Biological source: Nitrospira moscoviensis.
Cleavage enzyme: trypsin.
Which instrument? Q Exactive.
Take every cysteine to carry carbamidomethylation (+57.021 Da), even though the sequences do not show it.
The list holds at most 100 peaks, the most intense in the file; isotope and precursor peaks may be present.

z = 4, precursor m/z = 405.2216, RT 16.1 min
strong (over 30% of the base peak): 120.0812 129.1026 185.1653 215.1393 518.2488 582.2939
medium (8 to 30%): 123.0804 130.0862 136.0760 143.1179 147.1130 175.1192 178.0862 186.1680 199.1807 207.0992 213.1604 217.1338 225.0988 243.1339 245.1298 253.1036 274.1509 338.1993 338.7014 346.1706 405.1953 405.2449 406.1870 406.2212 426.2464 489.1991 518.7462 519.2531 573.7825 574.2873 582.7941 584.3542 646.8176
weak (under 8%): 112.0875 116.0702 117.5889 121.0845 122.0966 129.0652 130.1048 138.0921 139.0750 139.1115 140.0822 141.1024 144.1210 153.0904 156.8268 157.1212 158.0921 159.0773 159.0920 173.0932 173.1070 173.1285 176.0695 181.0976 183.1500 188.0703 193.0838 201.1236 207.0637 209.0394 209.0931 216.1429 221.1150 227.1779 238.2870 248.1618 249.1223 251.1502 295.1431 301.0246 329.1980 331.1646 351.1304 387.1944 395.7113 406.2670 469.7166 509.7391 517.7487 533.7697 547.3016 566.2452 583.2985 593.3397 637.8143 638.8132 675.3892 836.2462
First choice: IVIEPFEDRRSEK
Match confidence: high
Next best: none close
Chemical formula: C71H116N20O23
Calculated monoisotopic mass: 1616.8522 Da
Mass error: +3.1 ppm
Intensity explained: 41%
Precursor neutral mass: 1616.857 Da
Peaks accounted for: imm. R-NH3 at 112.09; imm. F at 120.08; imm. F 13C at 121.08; y1-H2O at 129.10; y1-NH3 at 130.09; y1-H2O 13C at 130.10; y1 at 147.11; y3-H2O++ at 173.09; a2 at 185.17; a2 13C at 186.17; b2 at 213.16; y5-H2O++ at 329.20; y5++ at 338.20; y5++ 13C at 338.70; y6-NH3++ at 387.19; y6++ at 395.71; int(PFED) at 489.20; y8++ at 533.77; y9-NH3++ at 573.78; y9-NH3++ 13C at 574.29; y9++ at 582.29; y9++ 13C at 582.79; y9++ 13C2 at 583.30; y10-H2O++ at 637.81; y10++ at 646.82; y5 at 675.39